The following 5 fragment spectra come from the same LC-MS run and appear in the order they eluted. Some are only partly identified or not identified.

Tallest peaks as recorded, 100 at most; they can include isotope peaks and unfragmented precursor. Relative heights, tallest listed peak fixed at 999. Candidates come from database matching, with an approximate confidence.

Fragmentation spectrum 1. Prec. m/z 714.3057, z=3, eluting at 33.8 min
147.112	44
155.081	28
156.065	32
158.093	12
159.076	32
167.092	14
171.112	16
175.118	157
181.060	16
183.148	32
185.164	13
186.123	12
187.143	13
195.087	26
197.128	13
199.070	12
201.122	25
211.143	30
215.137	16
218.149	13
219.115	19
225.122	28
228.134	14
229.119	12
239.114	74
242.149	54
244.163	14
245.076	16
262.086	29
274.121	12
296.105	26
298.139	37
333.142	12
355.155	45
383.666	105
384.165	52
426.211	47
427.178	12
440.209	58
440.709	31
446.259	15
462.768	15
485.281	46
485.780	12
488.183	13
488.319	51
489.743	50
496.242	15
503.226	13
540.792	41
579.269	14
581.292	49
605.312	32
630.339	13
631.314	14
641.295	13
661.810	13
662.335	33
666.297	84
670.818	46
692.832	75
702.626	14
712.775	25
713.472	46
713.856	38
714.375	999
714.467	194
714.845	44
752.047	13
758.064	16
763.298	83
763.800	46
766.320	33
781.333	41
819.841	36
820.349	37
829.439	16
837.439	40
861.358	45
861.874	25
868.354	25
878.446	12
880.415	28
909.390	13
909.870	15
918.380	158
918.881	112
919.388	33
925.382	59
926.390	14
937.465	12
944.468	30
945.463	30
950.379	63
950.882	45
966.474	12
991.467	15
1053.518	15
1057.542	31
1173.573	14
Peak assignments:
- y1 +R, 175.118
- y5, 579.269
- y6 +S, 666.297
- y7 +D, 781.333
- y8 +S, 868.354
- y9 +G, 925.382
- y15^2, 763.298
- y16^2 +I, 819.841
- y18^2 +NM[+15.9949], 950.379
- b2 +LQ, 242.149
- b4 +NM[+15.9949], 503.226
- y1-NH3, 158.093
- y18-CH4SO^2, 918.380
- b2-NH3, 225.122
- y15^2 iso1, 763.800
- y16^2 iso1, 820.349
- y18-CH4SO^2 iso1, 918.881
- y18-CH4SO^2 iso2, 919.388
- y9 iso1, 926.390
- y18^2 iso1, 950.882
Candidate: LQNM[+15.9949]ITGESGFGSDSSSTER with a sodium ion in place of a proton (+21.982 Da) (unlocalised), probability 0.90
Protein's organism: Phaeodactylum tricornutum

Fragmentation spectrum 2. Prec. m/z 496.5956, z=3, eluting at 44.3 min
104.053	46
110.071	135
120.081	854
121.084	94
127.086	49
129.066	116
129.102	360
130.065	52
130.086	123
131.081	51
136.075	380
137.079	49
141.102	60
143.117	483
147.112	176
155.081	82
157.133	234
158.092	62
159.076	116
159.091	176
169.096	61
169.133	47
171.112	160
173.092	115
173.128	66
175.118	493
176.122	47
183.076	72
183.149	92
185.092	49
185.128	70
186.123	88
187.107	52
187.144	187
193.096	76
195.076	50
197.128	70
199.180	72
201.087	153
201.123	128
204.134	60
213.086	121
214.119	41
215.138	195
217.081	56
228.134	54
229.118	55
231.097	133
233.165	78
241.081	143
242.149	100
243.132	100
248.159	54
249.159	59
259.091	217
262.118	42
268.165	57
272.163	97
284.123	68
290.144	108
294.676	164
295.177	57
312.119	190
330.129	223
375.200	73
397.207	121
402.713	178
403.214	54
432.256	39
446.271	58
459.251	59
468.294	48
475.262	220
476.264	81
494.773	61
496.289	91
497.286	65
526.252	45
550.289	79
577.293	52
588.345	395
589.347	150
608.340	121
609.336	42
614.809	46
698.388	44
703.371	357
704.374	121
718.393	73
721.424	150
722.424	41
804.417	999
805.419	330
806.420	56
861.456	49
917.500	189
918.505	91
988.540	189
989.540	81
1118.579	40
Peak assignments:
- y1 +R, 175.118
- y2 +D, 290.144
- y3 +K[+57.0215], 475.262
- y4 +L, 588.345
- y4^2, 294.676
- y5 +D, 703.371
- y6 +T, 804.417
- y6^2, 402.713
- y7 +I, 917.500
- y7^2, 459.251
- y8 +A, 988.540
- y8^2, 494.773
- b2 +AG, 129.066
- b3 +I, 242.149
- y1-NH3, 158.092
- y9-H2O^2, 550.289
- y10-H2O^2, 614.809
- int EEA-H2O, 312.119
- int EEA, 330.129
- y1 iso1, 176.122
- y4^2 iso1, 295.177
- y6^2 iso1, 403.214
- y3 iso1, 476.264
- y4 iso1, 589.347
- y5 iso1, 704.374
- y6 iso1, 805.419
- y6 iso2, 806.420
- y7 iso1, 918.505
- y8 iso1, 989.540
Candidate: AGIEEAITDLK[+57.0215]DR, probability 0.75; or AGIEEAITDLKD[+57.0215]R, probability 0.15
Too few site-determining ions to place the modification firmly.
Protein's organism: Phaeodactylum tricornutum

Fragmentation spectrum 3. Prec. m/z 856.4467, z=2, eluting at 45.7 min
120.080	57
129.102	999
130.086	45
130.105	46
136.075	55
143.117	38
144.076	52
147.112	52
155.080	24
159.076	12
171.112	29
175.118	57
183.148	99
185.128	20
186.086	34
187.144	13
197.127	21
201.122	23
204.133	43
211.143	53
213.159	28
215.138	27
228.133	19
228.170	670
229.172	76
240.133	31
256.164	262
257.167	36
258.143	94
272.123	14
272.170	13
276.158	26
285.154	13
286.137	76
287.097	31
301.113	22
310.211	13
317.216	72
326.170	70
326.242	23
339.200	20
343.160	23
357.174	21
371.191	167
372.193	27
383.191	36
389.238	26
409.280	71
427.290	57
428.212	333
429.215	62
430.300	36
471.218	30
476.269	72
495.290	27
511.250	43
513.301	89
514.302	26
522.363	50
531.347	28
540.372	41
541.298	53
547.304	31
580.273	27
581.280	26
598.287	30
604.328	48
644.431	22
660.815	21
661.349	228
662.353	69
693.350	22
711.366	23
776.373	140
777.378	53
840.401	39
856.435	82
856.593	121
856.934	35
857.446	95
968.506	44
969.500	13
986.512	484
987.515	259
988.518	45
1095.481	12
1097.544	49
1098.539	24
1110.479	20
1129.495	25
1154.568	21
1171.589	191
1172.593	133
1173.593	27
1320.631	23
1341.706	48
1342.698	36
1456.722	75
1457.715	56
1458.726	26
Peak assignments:
- y1 +K, 147.112
- y2 +E, 276.158
- y3 +L, 389.238
- y4 +S, 476.269
- y5 +A, 547.304
- y6 +G, 604.328
- y7 +G, 661.349
- y8 +D, 776.373
- y10 +PI, 986.512
- y12 +GQ, 1171.589
- y14 +GI, 1341.706
- y15 +D, 1456.722
- b2 +[+57.0215]-VV, 256.164
- b3 +D, 371.191
- b4 +G, 428.212
- b5 +I, 541.298
- y1-NH3, 130.086
- y2-H2O, 258.143
- y10-H2O, 968.506
- y11-NH3, 1097.544
- y12-NH3, 1154.568
- a1, 129.102
- a2, 228.170
- a5, 513.301
- int GI-CO, 143.117
- int AS, 159.076
- int GI, 171.112
- int PI-CO, 183.148
- int GQ, 186.086
- int SL, 201.122
- int PI, 211.143
- int GIG, 228.133
- int VDG, 272.123
- int DGI, 286.137
- int DGGA, 301.113
- int PID, 326.170
- int QPI, 339.200
- int DGIG, 343.160
- int PIDG, 383.191
- int PIDGGA, 511.250
- a1 iso1, 130.105
- a2 iso1, 229.172
- b2 iso1, 257.167
- b3 iso1, 372.193
- b4 iso1, 429.215
- a5 iso1, 514.302
- y7 iso1, 662.353
- y8 iso1, 777.378
- y10 iso1, 987.515
- y10 iso2, 988.518
- y11-NH3 iso1, 1098.539
- y12 iso1, 1172.593
- y12 iso2, 1173.593
- y14 iso1, 1342.698
- y15 iso1, 1457.715
- y15 iso2, 1458.726
Candidate: [+57.0215]-VVDGIGQPIDGGASLEK, probability 0.70

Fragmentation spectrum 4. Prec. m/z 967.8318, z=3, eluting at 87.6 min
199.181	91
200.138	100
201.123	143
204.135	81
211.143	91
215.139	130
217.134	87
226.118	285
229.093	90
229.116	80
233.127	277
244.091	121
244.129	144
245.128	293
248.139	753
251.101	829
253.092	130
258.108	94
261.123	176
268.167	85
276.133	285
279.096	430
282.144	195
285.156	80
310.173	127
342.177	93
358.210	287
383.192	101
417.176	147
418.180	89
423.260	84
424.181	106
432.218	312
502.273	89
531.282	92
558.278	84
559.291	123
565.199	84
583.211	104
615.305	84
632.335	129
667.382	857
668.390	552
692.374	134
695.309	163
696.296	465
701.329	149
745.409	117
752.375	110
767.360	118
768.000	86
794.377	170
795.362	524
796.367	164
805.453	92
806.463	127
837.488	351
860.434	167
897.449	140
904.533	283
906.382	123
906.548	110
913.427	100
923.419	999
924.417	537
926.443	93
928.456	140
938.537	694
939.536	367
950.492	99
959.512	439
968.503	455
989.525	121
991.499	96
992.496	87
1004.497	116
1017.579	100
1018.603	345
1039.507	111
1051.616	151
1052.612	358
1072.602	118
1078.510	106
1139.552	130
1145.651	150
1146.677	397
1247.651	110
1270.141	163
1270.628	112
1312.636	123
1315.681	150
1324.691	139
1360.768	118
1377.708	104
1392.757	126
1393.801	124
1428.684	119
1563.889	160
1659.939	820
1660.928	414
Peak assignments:
- y2 +YK, 310.173
- y3 +L, 423.260
- y5 +PF, 667.382
- y7 +GL, 837.488
- y8 +T, 938.537
- y9 +I, 1051.616
- b2 +HD, 253.092
- b5 +SQN[+0.9840], 583.211
- b6 +L, 696.296
- b7 +V, 795.362
- b8 +Q, 923.419
- y10-H2O, 1146.677
- b5-H2O, 565.199
- int GLP, 268.167
- int GLN, 285.156
- int LNN, 342.177
- int LPF, 358.210
- int PGFD, 417.176
- int PGFD iso1, 418.180
- y5 iso1, 668.390
- b7 iso1, 796.367
- b8 iso1, 924.417
- y8 iso1, 939.536
Candidate: HDSQN[+0.9840]LVQPGFDGLNNLITGLPFLYK, probability 0.65; or HDSQ[+0.9840]NLVQPGFDGLNNLITGLPFLYK, probability 0.25
Too few site-determining ions to place the modification firmly.
Protein's organism: Phaeodactylum tricornutum

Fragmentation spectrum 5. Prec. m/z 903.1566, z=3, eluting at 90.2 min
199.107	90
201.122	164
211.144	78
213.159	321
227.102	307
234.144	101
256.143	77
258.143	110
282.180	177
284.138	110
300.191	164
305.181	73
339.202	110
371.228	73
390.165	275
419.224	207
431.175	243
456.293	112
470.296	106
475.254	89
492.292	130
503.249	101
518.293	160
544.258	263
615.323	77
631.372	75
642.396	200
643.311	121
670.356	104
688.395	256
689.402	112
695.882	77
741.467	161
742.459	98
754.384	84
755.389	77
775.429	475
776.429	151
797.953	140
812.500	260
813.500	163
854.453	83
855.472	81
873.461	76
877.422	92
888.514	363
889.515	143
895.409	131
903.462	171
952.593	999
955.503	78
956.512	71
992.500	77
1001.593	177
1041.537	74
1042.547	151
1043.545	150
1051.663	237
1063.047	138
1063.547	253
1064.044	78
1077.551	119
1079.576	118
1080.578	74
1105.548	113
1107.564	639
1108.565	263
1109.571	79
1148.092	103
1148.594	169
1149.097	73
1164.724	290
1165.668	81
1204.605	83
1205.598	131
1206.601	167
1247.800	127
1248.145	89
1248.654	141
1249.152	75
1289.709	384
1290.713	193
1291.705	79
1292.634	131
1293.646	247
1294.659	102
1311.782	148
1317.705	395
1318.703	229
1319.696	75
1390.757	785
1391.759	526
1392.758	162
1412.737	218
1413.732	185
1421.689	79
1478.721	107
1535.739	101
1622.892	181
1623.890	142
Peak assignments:
- y2 +SK, 234.144
- y3 +A, 305.181
- y5 +GG, 419.224
- y6 +V, 518.293
- y7 +L, 631.372
- y8 +G, 688.395
- y9 +S, 775.429
- y10 +L, 888.514
- y11 +I, 1001.593
- y14 +PEY, 1390.757
- y14^2, 695.882
- y21^2, 1063.047
- y23^2 +GI, 1148.092
- b2 +VI, 213.159
- b3 +S, 300.191
- b5 +LG, 470.296
- b11, 1107.564
- b12 +P, 1204.605
- b13 +I, 1317.705
- y11-H2O^2, 492.292
- b3-H2O, 282.180
- a13, 1289.709
- int SLG, 258.143
- int QPI, 339.202
- int ISLG, 371.228
- int PEY, 390.165
- int IPEY, 503.249
- y8 iso1, 689.402
- y9 iso1, 776.429
- y10 iso1, 889.515
- y21^2 iso1, 1063.547
- y21^2 iso2, 1064.044
- b11 iso1, 1108.565
- b11 iso2, 1109.571
- y23^2 iso1, 1148.594
- y23^2 iso2, 1149.097
- a13 iso1, 1290.713
- a13 iso2, 1291.705
- b13 iso1, 1318.703
- b13 iso2, 1319.696
- y14 iso1, 1391.759
- y14 iso2, 1392.758
Candidate: VISLGIGDTTQPIPEYILSGLVGGASK plus a sodium ion in place of a proton (+21.982 Da), site not determined, probability 0.90
Protein's organism: Phaeodactylum tricornutum

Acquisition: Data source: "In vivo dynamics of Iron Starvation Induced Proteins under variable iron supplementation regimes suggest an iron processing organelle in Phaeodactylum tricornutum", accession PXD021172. Source species: Phaeodactylum tricornutum. Recorded for this sample: material: cells. The protease here was trypsin. The instrument in this experiment was Q Exactive Plus.